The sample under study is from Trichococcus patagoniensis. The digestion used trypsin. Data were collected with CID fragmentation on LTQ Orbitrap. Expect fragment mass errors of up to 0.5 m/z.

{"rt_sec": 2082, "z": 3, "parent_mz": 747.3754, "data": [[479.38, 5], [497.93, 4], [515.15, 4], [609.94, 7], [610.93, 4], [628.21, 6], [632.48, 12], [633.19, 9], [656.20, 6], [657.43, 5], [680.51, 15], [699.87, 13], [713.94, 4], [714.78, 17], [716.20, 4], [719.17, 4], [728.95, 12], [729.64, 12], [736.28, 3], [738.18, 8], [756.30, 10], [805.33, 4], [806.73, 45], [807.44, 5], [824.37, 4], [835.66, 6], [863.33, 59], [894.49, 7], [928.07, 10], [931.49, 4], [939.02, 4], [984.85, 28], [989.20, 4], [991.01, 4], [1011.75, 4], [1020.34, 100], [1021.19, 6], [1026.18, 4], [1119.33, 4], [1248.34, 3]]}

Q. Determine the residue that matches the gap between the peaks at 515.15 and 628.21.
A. The peaks are 113.06 apart, matching leucine or isoleucine (L/I) with residue mass 113.08.

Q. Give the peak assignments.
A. 1020.34 = y_19 2+, 863.33 = y_16 2+, 806.73 = y_15 2+, 984.85 = y_18 2+, 699.87 = y_13 2+ or b_13-H2O 2+, 928.07 = y_17 2+, 756.30 = y_14 2+, 628.21 = b_6, 656.20 = y_12 2+, 515.15 = b_5

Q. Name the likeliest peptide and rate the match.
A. SIANEITLSNEEDGVAHAIEK (prob. 0.99)

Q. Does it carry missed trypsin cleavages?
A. None present.

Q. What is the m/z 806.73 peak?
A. At m/z 806.73: y_15 2+, corresponding to the last 15 residues (TLSNEEDGVAHAIEK), charge 2+.